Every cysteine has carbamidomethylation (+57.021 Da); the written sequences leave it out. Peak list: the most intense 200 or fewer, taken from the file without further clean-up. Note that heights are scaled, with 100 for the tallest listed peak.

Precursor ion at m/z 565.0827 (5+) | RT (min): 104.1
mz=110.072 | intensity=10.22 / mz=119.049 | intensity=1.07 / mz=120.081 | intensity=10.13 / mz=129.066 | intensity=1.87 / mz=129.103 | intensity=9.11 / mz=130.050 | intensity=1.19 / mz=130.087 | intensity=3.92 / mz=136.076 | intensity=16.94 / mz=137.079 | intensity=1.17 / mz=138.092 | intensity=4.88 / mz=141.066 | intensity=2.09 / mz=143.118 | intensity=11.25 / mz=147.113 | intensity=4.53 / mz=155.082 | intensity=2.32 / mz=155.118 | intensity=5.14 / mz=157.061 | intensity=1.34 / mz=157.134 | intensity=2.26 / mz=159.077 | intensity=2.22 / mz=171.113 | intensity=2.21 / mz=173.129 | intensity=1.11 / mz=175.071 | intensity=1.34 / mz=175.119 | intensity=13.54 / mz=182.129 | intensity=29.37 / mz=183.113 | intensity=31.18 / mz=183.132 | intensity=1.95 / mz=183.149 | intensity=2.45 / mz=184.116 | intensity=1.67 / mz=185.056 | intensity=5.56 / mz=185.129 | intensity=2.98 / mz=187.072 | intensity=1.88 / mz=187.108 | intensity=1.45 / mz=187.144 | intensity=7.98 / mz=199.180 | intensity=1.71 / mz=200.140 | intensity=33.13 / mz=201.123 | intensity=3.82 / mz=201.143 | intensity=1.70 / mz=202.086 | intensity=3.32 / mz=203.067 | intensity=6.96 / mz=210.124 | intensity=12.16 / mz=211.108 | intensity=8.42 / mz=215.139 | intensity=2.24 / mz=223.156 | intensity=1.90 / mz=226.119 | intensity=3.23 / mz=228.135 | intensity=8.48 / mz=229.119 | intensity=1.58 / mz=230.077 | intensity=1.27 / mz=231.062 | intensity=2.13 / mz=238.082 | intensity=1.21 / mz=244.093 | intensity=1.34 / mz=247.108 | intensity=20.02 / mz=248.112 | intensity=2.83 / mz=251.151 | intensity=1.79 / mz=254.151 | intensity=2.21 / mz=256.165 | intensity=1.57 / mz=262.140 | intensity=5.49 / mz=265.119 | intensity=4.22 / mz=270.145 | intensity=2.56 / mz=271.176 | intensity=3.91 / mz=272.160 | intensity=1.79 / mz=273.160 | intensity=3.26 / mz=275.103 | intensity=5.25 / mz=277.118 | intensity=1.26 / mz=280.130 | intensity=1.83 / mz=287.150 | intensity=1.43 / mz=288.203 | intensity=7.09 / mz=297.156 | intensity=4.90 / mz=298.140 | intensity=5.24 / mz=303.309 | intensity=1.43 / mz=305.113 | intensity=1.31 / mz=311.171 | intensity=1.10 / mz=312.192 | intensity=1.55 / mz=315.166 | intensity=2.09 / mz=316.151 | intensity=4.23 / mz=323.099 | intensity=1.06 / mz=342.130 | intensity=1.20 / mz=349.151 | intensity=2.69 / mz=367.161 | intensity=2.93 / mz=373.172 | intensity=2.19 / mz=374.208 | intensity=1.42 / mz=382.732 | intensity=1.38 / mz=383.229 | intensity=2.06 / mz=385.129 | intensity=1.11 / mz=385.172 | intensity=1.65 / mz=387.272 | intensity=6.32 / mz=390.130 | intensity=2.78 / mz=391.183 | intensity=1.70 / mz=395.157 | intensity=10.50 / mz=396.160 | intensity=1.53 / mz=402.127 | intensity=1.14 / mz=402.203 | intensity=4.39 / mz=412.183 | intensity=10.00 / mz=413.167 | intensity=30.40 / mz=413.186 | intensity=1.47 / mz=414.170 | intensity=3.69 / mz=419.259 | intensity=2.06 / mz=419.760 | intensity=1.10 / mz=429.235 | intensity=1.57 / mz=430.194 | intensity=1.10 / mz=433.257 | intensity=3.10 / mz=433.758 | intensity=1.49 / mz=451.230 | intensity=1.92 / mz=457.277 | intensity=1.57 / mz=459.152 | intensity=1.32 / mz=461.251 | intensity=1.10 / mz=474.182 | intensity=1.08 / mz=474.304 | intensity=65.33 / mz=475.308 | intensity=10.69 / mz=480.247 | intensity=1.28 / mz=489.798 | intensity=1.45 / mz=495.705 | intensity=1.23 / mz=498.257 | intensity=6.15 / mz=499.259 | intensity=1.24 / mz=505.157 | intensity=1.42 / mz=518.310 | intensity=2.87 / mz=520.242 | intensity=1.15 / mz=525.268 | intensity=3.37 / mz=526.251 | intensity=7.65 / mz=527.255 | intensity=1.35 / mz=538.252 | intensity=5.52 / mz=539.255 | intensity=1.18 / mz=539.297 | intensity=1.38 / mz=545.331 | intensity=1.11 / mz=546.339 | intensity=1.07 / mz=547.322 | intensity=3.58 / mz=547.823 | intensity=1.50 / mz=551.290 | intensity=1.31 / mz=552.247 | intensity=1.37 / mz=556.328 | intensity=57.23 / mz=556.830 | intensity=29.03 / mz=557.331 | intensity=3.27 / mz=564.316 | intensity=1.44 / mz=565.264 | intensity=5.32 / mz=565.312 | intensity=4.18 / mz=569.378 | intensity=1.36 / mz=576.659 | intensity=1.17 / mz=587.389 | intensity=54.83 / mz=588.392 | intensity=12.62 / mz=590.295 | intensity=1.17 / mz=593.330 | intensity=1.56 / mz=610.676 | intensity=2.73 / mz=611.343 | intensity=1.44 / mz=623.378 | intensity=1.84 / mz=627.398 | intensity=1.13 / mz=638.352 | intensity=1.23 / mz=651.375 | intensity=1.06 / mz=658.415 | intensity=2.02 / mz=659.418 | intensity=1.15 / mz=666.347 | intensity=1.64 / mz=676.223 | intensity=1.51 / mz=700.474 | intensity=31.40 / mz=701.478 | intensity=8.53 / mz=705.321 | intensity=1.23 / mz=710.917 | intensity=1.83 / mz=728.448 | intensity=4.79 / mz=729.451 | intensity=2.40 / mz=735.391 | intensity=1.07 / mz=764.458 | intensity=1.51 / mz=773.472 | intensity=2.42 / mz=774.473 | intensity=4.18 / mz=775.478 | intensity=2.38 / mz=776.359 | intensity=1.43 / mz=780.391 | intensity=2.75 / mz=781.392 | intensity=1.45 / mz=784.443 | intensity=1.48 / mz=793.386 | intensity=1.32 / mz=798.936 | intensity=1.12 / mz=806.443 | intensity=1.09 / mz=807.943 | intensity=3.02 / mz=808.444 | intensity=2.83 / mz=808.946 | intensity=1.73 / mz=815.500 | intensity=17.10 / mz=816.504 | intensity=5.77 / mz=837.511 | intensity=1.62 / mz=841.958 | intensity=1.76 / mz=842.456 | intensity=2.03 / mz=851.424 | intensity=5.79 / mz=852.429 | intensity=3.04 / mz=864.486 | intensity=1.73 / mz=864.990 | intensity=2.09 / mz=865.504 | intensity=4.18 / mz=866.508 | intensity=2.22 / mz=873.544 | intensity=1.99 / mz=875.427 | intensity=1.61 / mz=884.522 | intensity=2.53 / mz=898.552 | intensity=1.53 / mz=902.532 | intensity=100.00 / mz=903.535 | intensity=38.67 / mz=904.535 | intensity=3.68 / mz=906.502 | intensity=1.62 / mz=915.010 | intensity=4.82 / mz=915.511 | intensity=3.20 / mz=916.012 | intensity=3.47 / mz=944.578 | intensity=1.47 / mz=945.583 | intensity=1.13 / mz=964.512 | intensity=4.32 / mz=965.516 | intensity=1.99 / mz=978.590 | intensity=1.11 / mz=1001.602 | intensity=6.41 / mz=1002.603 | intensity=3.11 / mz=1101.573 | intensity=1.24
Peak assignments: immonium H at 110.07; immonium F at 120.08; y1-H2O+ at 129.10; y1-NH3+ at 130.09; immonium Y at 136.08; immonium Y isotope at 137.08; y1+ at 147.11; y2+ at 262.14; a2+ at 265.12; b2-H2O+ at 275.10; y3-H2O+ at 373.17; b3-H2O+ at 390.13; y3+ at 391.18; b4-H2O+ at 505.16; y4-H2O+ at 520.24; y4+ at 538.25; y4+ isotope at 539.26; y9++ at 551.29; y14+++ at 576.66; y5+ at 666.35; b6-H2O+ at 676.22; y6+ at 780.39; y6+ isotope at 781.39; y13-H2O++ at 798.94; y13++ at 807.94; y13++ isotope at 808.44; y13++ 2nd isotope at 808.95; y7+ at 851.42; y7+ isotope at 852.43; y14++ at 864.49; y14++ isotope at 864.99; y15-NH3++ at 906.50; y15++ at 915.01; y15++ isotope at 915.51; y15++ 2nd isotope at 916.01; y8+ at 964.51; y8+ isotope at 965.52; y9+ at 1101.57
Candidate sequences:
1. EYDDNGEGITIFRPLHLANKFEDK | fairly high, 90%
Monoisotopic mass: 2820.3719 Da | Precursor mass error: +1.9 ppm | Intensity explained: 12% | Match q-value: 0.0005 | Source protein: Protein disulfide-isomerase A3 (Pdia3, P27773) | Position in protein: 195-218
Probable co-eluting peptide: QVSDLISVLR (2+, m/z 565.33): y1+ at 175.12; b2+ at 228.14; y2+ at 288.20; b3+ at 315.17; y3+ at 387.27; b4+ at 430.19; y4+ at 474.30; y5+ at 587.39; y6+ at 700.47; y7+ at 815.50; y8+ at 902.53; y9+ at 1001.60

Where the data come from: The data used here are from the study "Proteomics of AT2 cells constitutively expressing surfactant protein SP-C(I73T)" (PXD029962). Sample source (organism): Mus musculus. Enzyme: trypsin. The instrument was Q Exactive HF, and the fragmentation method was HCD.